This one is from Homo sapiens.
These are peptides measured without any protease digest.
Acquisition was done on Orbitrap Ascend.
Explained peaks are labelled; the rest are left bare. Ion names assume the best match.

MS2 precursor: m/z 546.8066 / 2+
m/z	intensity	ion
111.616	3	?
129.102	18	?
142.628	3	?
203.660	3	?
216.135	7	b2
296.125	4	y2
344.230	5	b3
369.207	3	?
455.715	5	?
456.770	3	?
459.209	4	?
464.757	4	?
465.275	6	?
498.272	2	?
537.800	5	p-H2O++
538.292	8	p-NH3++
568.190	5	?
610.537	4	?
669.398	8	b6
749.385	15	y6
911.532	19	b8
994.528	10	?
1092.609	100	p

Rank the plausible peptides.
KSKPVEKNY - confident, 99%

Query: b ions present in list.
b2, b3, b6 and b8.

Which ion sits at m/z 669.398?
Identity of m/z 669.398: b6 - the first 6 residues (KSKPVE), charge 1+.

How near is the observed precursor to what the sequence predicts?
m/z calculated: 546.8060. Resulting error: +1.0 ppm.